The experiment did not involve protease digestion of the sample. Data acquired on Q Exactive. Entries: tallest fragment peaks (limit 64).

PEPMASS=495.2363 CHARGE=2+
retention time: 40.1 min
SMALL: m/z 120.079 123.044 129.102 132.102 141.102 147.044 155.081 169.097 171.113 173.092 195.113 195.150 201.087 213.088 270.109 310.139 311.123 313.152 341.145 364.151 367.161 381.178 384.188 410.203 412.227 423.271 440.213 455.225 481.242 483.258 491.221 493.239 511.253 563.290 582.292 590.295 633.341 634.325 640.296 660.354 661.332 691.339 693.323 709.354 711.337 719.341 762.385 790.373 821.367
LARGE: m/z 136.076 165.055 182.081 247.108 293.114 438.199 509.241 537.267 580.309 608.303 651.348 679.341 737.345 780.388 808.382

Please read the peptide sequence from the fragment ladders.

The neutral mass is 988.458 Da for the 2+ precursor at m/z 495.2363.

y-ion series, C-terminus onward, starting at 19.018 (water plus a proton):
y1 182.081: +163.063 = Y
y2 311.123: +129.042 = E
y 821.367: +510.244 = a gap, left open
Spacing between the final y ion and MH+: 168.10 = a gap, perhaps A + P

Start at 1.007 (a proton) and follow the b series from the N-terminus:
b2 169.097: +168.090 = a gap, perhaps A + P
b4 381.178: +212.081 = a gap, perhaps D + P
b5 438.199: +57.021 = G
b6 509.241: +71.042 = A
b7 608.303: +99.062 = V
b8 679.341: +71.038 = A
b9 808.382: +129.041 = E
Difference between MH+ less water and the last b ion: 163.07 = Y

Result: <gap 168.090><gap 212.081>GAVAEY, incomplete where a mass is shown.

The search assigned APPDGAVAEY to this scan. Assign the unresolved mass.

168.090: AP, 168.090 by calculation
212.081: PD, 212.080 by calculation
Peptide mass: 988.450 Da (calculated).

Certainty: 99%
What each peak is: 182.08 y1, 311.12 y2, 821.37 y8, 169.10 b2, 381.18 b4, 438.20 b5, 509.24 b6, 608.30 b7, 679.34 b8, 808.38 b9, 293.11 y2-H2O, 364.15 y3-H2O, 491.22 b6-H2O, 590.30 b7-H2O, 661.33 b8-H2O, 790.37 b9-H2O, 141.10 a2, 410.20 a5, 481.24 a6, 580.31 a7, 651.35 a8, 780.39 a9, 171.11 internal AV, 173.09 internal AE-CO, 195.11 internal PP, 201.09 internal AE, 213.09 internal PD, 270.11 internal PDG, 310.14 internal PPD, 341.15 internal PDGA, 367.16 internal PPDG, 440.21 internal PDGAV, 511.25 internal PDGAVA, 537.27 internal PPDGAV, 136.08 Imm-Y